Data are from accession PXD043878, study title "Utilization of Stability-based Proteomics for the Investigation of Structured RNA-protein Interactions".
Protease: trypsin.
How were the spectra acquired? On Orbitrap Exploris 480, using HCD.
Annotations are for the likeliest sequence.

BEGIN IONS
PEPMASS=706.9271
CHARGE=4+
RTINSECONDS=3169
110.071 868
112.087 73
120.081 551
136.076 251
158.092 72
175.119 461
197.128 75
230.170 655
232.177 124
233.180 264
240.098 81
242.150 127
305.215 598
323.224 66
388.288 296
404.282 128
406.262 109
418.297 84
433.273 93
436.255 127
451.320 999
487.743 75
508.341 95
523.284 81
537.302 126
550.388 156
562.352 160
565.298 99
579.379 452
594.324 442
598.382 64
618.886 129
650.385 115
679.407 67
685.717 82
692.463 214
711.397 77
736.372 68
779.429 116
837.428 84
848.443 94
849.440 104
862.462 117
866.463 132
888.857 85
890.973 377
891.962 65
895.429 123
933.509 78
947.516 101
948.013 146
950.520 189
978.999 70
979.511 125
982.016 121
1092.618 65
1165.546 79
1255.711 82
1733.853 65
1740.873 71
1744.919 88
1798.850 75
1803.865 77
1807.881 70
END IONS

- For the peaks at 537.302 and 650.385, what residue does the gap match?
  The gap is 113.083, which matches leucine or isoleucine (L/I), residue mass 113.084.

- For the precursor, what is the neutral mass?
  Neutral mass: 2823.679 Da; formula: (m/z − 1.00728) × 4.

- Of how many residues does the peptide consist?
  15 amino acid residues.

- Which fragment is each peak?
  - 451.320: y1
- 305.215: cleaved tag
- 866.463: b5
- 537.302: b2
- 779.429: b4
- 650.385: b3
- 406.262: b1
- 848.443: b5-H2O

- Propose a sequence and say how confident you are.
  [TMTpro]-TMLESLIADK[TMTpro]SGSK[TMTpro]K[TMTpro]
Confidence in the match: 99%